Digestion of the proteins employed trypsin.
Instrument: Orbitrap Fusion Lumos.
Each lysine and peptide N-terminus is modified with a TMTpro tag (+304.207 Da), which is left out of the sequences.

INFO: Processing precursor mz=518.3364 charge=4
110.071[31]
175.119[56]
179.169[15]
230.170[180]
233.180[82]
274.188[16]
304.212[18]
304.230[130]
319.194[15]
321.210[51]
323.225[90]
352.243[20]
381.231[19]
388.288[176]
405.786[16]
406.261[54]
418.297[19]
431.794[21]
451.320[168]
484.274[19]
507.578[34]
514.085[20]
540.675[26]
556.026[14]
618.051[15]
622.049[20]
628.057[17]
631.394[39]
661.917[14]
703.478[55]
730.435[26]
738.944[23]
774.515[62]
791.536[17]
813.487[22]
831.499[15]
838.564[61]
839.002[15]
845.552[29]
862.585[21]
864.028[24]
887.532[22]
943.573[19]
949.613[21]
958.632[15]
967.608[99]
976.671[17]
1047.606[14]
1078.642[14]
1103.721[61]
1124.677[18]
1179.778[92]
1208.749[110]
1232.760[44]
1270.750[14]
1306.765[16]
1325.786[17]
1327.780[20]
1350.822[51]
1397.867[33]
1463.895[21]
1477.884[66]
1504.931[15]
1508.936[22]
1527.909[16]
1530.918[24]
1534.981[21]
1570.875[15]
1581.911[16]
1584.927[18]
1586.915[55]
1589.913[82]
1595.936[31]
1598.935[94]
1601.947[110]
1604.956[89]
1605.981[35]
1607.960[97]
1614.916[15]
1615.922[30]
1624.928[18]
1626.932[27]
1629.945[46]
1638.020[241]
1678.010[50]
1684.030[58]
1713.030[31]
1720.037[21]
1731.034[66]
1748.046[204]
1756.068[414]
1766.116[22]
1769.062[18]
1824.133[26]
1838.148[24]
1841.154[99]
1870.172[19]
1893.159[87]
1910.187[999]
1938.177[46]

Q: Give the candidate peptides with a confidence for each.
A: TKEQLAALRK - 99%

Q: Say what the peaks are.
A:
m/z 451.320: y1
m/z 1208.749: b5
m/z 967.608: b3
m/z 774.515: y4-NH3
m/z 1103.721: y7
m/z 838.564: b2
m/z 703.478: y3-NH3
m/z 406.261: b1
m/z 1350.822: b7
m/z 1232.760: y8
m/z 631.394: b6-H2O++
m/z 845.552: y5-NH3
m/z 540.675: b9+++
m/z 1463.895: b8
m/z 431.794: y5++
m/z 862.585: y5
m/z 352.243: y3-NH3++
m/z 304.212: y2++
m/z 791.536: y4
m/z 958.632: y6-NH3
m/z 1078.642: b4-NH3

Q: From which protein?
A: ATPase inhibitor, mitochondrial (Atp5if1, O35143), residues 63 to 72.